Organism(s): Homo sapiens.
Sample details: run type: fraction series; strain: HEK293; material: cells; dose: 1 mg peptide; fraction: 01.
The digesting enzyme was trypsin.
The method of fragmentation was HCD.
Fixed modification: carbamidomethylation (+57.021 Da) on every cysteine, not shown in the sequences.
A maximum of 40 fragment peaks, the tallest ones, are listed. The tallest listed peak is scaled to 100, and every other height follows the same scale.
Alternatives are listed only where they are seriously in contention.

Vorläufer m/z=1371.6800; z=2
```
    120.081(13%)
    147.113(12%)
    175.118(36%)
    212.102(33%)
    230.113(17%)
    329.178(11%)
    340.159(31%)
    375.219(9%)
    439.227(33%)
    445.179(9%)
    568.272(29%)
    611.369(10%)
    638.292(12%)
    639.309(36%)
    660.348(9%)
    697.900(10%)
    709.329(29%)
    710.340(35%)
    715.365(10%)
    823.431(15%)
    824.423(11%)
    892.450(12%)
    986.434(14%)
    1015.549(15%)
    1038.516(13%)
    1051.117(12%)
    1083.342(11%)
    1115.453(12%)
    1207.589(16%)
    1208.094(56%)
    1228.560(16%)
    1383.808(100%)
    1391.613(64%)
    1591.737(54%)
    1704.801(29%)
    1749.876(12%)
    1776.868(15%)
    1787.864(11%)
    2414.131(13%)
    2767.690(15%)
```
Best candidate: [+43.0058]-SVVPGGGAVEAALSIYLENYATSMGSR (90%)
Elemental formula: C118H188N32O41S
Monoisotopic mass: 2741.3330 Da
Error: +4.5 ppm
Explained intensity: 47%
Bond coverage: 10 of 26
Protein: T-complex protein 1 subunit alpha (TCP1, P17987)
Species: Homo sapiens
Observed mass: 2741.345 Da
Order not fixed by the main ion series: S1-V2, P4-A12, S14-I15, L17-E18, N19-Y20, T22-S26
Annotated peaks: y1+ at 175.118, b2-H2O+ at 212.102, b2+ at 230.113, b3+ at 329.178, int PGGGA at 340.159, int PGGGAV at 439.227, y6+ at 638.292, y7+ at 709.329, y9+ at 986.434, b12+ at 1038.516, y24++ at 1207.589, y11+ at 1228.560, y12+ at 1391.613, y14+ at 1591.737, y15+ at 1704.801, y24+ at 2414.131